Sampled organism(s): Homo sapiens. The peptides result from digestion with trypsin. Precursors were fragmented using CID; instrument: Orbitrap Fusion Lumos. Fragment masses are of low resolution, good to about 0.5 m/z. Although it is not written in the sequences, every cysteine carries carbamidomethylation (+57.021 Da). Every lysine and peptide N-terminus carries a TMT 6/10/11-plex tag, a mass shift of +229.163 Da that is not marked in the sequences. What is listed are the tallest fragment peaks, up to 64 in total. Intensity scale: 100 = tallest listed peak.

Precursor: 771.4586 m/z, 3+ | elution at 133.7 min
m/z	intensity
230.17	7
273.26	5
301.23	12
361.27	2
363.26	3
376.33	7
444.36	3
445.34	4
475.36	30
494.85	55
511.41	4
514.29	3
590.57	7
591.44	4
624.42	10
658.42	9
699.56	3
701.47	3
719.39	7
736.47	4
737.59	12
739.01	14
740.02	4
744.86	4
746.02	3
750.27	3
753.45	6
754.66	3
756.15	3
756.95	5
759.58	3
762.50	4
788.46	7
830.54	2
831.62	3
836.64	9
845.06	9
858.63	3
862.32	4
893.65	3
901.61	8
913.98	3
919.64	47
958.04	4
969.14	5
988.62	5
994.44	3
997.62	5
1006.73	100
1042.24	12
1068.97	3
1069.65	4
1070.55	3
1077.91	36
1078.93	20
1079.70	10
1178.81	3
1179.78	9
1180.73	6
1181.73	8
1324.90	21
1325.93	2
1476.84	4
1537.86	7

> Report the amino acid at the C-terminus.
Lysine (K)

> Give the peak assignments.
376.33	y1+ +K
475.36	y2+ +V
988.62	y6+
494.85	y6++
1476.84	y11+
739.01	y11++
845.06	y13++ +LV
901.61	y14++ +I
958.04	y15++ +I
1006.73	y16++ +P
301.23	b1+ +A
511.41	b3+ +PI
624.42	b4+ +I
737.59	b5+ +L
836.64	b6+ +V
893.65	b7+ +G
1324.90	b11+
919.64	b15++
969.14	b16++ +V
858.63	y5-NH3+
997.62	y16-H2O++
273.26	a1+
1325.93	b11+ iso1

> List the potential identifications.
#1 APIILVGTQSDLREDVK (0.99)

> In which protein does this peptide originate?
Rho-related GTP-binding protein RhoU (RHOU, Q7L0Q8), residues 154 to 170.

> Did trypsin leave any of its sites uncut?
Missed after R13; count 1.

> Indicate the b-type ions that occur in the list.
b1, b3, b4, b5, b6, b7, b11, b15 and b16.

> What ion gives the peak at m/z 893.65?
The ion at m/z 893.65 is b7+, corresponding to the first 7 residues (APIILVG), charge 1+.